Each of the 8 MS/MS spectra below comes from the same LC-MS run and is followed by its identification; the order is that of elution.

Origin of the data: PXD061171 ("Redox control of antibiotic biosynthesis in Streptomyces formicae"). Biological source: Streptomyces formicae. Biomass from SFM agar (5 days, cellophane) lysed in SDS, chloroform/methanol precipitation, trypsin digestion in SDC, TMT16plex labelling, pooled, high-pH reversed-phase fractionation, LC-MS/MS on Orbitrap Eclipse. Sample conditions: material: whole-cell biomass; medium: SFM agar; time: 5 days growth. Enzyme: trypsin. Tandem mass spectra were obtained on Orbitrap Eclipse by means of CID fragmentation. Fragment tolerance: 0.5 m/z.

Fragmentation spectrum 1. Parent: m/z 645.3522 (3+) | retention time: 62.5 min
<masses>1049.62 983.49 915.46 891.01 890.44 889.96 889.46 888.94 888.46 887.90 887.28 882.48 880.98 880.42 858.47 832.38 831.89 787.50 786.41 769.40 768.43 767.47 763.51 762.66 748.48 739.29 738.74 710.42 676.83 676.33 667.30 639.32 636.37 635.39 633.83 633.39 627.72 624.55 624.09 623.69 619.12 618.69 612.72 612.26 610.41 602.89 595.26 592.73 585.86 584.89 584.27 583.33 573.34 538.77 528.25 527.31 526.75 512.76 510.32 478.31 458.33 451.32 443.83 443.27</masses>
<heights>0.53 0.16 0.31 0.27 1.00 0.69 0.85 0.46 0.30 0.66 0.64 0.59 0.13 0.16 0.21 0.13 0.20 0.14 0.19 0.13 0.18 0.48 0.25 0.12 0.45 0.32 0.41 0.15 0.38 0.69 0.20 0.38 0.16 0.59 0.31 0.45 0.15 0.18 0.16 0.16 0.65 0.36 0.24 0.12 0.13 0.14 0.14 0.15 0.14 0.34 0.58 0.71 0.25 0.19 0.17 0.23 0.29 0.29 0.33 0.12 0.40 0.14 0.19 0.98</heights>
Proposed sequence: [TMTpro]-TTQLWDVSSPSRPR, probability 0.99
Explained intensity: 18%
Neutral mass: 1933.035 Da
Order not shown by the fragments: T1-Q3, W5-D6, S11-R12
Peaks accounted for: {"443.27": "y8++", "612.26": "y5", "618.69": "b8++", "635.39": "b3", "636.37": "b3 isotope", "710.42": "b10++", "748.48": "b4", "786.41": "y7", "831.89": "b12++", "880.42": "b13++", "1049.62": "b6"}

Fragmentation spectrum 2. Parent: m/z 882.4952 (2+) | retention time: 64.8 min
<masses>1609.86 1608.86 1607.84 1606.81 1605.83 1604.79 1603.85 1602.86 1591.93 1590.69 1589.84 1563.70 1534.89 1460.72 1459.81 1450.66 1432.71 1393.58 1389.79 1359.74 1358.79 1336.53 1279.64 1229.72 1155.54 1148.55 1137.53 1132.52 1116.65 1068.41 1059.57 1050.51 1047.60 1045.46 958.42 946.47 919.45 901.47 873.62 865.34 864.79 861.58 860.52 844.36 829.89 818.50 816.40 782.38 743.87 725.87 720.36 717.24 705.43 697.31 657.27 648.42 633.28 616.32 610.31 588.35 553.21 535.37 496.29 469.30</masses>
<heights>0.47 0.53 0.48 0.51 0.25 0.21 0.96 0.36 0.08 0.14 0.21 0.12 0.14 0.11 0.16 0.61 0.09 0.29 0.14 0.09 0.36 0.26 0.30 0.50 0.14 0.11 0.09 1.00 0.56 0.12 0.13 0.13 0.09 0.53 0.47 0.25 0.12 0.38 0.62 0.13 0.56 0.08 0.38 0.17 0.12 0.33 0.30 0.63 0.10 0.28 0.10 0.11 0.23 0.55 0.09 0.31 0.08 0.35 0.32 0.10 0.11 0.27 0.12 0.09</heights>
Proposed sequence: [TMTpro]-TELGLTQTQLAER, probability 0.99
Explained intensity: 27%
Neutral mass: 1762.976 Da
Order not shown by the fragments: Q9-L10, A11-E12
Peaks accounted for: {"535.37": "b2", "616.32": "y5", "648.42": "b3", "705.43": "b4", "818.50": "b5", "873.62": "parent-H2O++", "919.45": "b6", "946.47": "y8", "1047.60": "b7", "1059.57": "y9", "1116.65": "y10", "1148.55": "b8", "1229.72": "y11", "1358.79": "y12", "1359.74": "y12 isotope", "1389.79": "b10", "1589.84": "b12", "1590.69": "b12 isotope"}

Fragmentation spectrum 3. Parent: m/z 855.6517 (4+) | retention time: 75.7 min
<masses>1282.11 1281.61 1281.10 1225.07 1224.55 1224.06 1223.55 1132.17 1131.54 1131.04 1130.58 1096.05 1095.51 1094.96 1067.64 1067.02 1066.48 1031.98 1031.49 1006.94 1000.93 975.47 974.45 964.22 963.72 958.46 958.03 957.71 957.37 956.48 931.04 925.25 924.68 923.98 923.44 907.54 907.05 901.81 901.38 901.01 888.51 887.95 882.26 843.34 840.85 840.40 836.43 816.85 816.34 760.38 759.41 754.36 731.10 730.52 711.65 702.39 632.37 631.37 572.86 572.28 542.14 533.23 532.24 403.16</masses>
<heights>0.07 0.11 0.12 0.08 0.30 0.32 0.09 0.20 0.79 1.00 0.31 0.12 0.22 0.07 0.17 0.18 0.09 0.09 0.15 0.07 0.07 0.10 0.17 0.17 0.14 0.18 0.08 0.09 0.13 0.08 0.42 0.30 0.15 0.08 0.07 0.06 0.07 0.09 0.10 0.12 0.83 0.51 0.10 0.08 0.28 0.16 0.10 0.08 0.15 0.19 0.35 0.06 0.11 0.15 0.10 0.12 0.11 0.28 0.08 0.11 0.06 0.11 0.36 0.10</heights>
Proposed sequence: [TMTpro]-FQTSANESFYHIDSEAGAWNTGAVENNR, probability 0.90
Explained intensity: 25%
Neutral mass: 3418.578 Da
Order not shown by the fragments: F1-A16, N20-T21, N26-R28
Peaks accounted for: {"403.16": "y3", "532.24": "y4", "533.23": "y4 isotope", "631.37": "y5", "632.37": "y5 isotope", "702.39": "y6", "759.41": "y7", "760.38": "y7 isotope", "843.34": "y8-NH3", "956.48": "y9-H2O", "957.37": "y9-NH3 or b14-H2O++", "974.45": "y9", "975.47": "y9 isotope", "1066.48": "b16++", "1094.96": "b17++", "1130.58": "b18++", "1224.06": "b19++"}

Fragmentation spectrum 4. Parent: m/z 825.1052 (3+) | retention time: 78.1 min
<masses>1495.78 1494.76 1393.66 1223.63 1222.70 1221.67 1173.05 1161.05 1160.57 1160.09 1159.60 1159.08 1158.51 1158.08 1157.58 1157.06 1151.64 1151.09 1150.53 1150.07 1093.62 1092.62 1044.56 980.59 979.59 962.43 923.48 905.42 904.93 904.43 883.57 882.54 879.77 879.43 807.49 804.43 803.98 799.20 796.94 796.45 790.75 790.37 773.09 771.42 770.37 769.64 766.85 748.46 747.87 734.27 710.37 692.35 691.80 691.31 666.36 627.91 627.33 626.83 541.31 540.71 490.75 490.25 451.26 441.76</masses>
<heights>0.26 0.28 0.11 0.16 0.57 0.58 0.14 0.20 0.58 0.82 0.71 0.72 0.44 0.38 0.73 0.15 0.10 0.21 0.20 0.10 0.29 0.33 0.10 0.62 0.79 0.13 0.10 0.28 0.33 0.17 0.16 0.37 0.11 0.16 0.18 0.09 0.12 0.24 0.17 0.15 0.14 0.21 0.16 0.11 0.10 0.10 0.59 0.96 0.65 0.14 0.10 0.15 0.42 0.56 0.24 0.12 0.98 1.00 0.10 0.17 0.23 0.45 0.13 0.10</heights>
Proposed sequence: [TMTpro]-VFDREEGDELPPGVNQLVR, probability 0.90
Explained intensity: 39%
Neutral mass: 2472.294 Da
Order not shown by the fragments: V1-D3, R4-E6, G7-D8, P12-V18
Peaks accounted for: {"441.76": "y8++", "490.25": "y9++", "540.71": "b6++", "626.83": "b8++", "666.36": "b3", "691.31": "b9++", "710.37": "y6-H2O", "747.87": "b10++", "796.45": "b11++", "804.43": "b4-H2O", "882.54": "y8", "883.57": "y8 isotope", "904.93": "y16++", "979.59": "y9", "980.59": "y9 isotope", "1092.62": "y10", "1093.62": "y10 isotope", "1150.53": "b18++", "1221.67": "y11", "1393.66": "y13", "1494.76": "b10", "1495.78": "b10 isotope"}

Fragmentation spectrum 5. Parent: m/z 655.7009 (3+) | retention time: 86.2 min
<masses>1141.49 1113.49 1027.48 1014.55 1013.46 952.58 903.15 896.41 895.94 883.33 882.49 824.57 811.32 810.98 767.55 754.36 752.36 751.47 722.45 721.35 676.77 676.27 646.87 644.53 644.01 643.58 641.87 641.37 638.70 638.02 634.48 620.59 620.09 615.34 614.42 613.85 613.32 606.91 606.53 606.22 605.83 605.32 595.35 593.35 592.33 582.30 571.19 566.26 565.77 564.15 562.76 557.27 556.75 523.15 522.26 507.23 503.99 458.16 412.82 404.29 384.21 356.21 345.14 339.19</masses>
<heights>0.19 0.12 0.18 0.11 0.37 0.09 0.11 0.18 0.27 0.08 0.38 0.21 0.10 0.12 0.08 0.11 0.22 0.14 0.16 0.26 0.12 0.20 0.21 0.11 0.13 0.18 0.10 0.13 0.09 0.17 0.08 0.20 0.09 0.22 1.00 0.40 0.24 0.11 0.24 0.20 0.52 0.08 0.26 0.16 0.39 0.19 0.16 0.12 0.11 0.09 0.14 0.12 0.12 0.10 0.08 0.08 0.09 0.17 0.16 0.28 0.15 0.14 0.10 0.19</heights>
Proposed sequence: [TMTpro]-VPLPLQMDGDHLGLR, probability 0.99
Explained intensity: 37%
Neutral mass: 1964.081 Da
Order not shown by the fragments: P2-L3, P4-L5, G9-D10, G13-L14
Peaks accounted for: {"345.14": "y3", "384.21": "y7++", "404.29": "b1", "507.23": "y9++", "571.19": "y10++", "595.35": "y5", "614.42": "b3", "615.34": "b3 isotope", "676.27": "y12++", "754.36": "b11++", "810.98": "b12++", "824.57": "b5", "882.49": "y8", "883.33": "y8 isotope", "895.94": "b14++", "952.58": "b6", "1013.46": "y9", "1014.55": "y9 isotope", "1141.49": "y10"}

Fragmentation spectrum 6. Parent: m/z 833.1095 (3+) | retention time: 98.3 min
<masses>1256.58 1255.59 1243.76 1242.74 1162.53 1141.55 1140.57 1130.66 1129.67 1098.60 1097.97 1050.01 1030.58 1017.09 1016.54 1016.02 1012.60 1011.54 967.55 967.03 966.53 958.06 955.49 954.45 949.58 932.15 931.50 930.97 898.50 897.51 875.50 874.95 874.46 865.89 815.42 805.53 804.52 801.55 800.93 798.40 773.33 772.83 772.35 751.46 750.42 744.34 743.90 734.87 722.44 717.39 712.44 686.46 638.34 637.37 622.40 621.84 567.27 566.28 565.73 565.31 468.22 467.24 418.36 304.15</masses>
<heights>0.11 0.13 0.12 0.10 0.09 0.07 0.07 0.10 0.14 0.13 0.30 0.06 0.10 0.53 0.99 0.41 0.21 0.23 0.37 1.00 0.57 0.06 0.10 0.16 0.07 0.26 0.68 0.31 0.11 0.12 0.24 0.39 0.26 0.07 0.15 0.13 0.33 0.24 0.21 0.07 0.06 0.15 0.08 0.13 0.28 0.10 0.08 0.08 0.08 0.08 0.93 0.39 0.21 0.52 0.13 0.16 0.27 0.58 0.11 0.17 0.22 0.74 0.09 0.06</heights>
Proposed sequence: [TMTpro]-ILEGSPEVLDEGGFLAVYER, probability 0.99
Explained intensity: 52%
Neutral mass: 2496.307 Da
Order not shown by the fragments: L2-G4, P6-E7, E19-R20
Peaks accounted for: {"304.15": "y2", "418.36": "b1", "467.24": "y3", "468.22": "y3 isotope", "566.28": "y4", "567.27": "y4 isotope", "637.37": "y5", "638.34": "y5 isotope", "717.39": "b4", "743.90": "b11++", "750.42": "y6", "751.46": "y6 isotope", "772.35": "b12++", "800.93": "b13++", "804.52": "b5", "805.53": "b5 isotope", "874.95": "b14++", "897.51": "y7", "931.50": "b15++", "954.45": "y8", "955.49": "y8 isotope", "966.53": "b16++", "1011.54": "y9", "1016.54": "b17++", "1030.58": "b7", "1129.67": "b8", "1130.66": "b8 isotope", "1140.57": "y10", "1242.74": "b9", "1255.59": "y11", "1256.58": "y11 isotope"}

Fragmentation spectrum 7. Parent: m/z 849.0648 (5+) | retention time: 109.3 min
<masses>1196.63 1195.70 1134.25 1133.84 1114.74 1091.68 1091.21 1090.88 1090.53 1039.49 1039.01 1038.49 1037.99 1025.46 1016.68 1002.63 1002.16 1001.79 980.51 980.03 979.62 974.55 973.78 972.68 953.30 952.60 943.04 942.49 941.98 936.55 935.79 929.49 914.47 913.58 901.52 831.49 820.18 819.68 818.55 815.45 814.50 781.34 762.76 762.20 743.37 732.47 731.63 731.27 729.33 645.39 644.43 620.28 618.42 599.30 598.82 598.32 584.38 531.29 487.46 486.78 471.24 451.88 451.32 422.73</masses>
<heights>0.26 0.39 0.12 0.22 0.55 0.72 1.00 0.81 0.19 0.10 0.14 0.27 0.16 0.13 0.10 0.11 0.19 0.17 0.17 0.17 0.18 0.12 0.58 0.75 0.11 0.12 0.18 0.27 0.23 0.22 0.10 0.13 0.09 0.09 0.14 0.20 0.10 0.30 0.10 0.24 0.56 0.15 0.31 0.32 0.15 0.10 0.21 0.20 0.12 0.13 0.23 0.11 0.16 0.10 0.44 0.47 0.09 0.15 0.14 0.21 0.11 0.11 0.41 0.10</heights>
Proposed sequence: [TMTpro]-LAELLGAPVAFAQDTVGPAAHEAVDGLQPGQVAVIENLR, probability 0.90
Explained intensity: 36%
Neutral mass: 4240.288 Da
Order not shown by the fragments: L1-E3, L4-G6, P8-G17, P18-Q28, P29-Q31, E36-R39
Peaks accounted for: {"451.32": "b6++", "531.29": "y4", "598.32": "y11++", "618.42": "b3", "644.43": "y5", "743.37": "y6", "762.20": "y22+++", "814.50": "y7", "815.45": "y7 isotope", "913.58": "y8", "972.68": "b7", "973.78": "b7 isotope", "1090.88": "y32+++", "1195.70": "y11", "1196.63": "y11 isotope"}

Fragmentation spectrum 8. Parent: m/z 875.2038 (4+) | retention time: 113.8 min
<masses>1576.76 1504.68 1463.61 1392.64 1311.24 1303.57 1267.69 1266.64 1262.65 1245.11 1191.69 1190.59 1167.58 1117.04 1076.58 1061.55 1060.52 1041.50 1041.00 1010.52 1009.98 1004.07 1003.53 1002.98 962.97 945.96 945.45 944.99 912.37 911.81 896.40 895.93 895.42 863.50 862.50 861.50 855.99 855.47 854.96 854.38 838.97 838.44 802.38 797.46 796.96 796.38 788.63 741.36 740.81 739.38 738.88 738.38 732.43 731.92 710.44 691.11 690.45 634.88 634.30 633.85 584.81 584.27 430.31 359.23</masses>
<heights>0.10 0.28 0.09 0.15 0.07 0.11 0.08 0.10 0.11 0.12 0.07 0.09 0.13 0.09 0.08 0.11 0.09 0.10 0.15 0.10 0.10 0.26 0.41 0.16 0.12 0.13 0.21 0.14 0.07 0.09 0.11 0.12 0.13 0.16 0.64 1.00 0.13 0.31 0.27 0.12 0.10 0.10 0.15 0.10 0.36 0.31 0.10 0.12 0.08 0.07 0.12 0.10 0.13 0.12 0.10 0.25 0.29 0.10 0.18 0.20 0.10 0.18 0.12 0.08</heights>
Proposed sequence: [TMTpro]-M[Oxidation]ATDDVDVVITEVGGTVGDIESLPFLETVR, probability 0.90
Explained intensity: 38%
Neutral mass: 3496.786 Da
Order not shown by the fragments: M1-D5, V6-V8, P24-R30
Peaks accounted for: {"738.38": "y13++", "740.81": "b11++", "838.44": "y15++", "854.38": "b5", "861.50": "y7", "862.50": "y7 isotope", "895.42": "y17++", "911.81": "b15++", "945.45": "y18++", "962.97": "b16++", "1002.98": "b17-H2O++", "1009.98": "y19++", "1041.00": "b18++", "1060.52": "y20++", "1061.55": "y9", "1117.04": "y21++", "1167.58": "b8", "1190.59": "y10", "1191.69": "y10 isotope", "1262.65": "b22++", "1266.64": "b9", "1267.69": "b9 isotope", "1303.57": "y11"}